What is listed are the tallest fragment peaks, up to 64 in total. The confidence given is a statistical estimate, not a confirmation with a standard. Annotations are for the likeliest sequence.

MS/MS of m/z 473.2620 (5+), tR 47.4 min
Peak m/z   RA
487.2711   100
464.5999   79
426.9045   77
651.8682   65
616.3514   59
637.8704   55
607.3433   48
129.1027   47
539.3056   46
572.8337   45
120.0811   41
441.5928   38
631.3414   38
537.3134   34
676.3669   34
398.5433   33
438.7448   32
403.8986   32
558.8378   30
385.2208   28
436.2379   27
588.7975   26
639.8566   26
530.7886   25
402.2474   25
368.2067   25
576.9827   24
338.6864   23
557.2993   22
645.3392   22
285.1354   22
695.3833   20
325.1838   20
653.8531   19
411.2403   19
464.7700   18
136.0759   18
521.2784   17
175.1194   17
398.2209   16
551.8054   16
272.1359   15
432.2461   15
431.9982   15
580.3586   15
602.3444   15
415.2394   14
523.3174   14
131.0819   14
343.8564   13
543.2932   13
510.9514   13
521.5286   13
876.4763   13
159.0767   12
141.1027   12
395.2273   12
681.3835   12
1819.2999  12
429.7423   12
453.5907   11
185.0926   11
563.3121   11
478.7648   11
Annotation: 131.0819 is int AS-CO | 159.0767 is int AS | 175.1194 is y1 | 185.0926 is int SP | 272.1359 is b2 | 325.1838 is y8^3 | 338.6864 is y5^2 | 385.2208 is b3 | 395.2273 is y6^2 | 402.2474 is y3 | 411.2403 is b11^3 | 429.7423 is y7-H2O^2 | 432.2461 is b7^2 | 438.7448 is y7^2 | 487.2711 is y8^2 | 530.7886 is y9^2 | 537.3134 is b9^2 | 539.3056 is y4 | 557.2993 is y10-H2O^2 | 572.8337 is b10^2 | 607.3433 is b11-H2O^2 | 616.3514 is b11^2 | 645.3392 is y12^2 | 651.8682 is b12^2 | 676.3669 is y5 | 695.3833 is b13^2 | 876.4763 is y7
Plausible peptides:
1) DRLPPQRPLASASPSLHHLNR [99%]
Modified residues: none
Formula: C102H168N36O29
Mass error: -1.8 ppm
Share of listed intensity explained: 46%
Source protein: Uncharacterized abhydrolase domain-containing protein DDB_G0269086-like (LOC113499605, A0A7E5W617)
Species: Trichoplusia ni
Cleavage: one end was not made by the enzyme

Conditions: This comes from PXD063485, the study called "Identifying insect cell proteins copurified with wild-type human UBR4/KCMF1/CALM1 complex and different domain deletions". The sample is from Trichoplusia ni. Experimental condition: strain: High Five cells; material: purified recombinant human UBR4/KCMF1/CALM1 complex with copurified insect proteins; extract: HisTrap affinity and size-exclusion purification. Protein digestion was performed with Asp-N. The peptide ions were fragmented by HCD; the mass spectrometer was Orbitrap Exploris 480.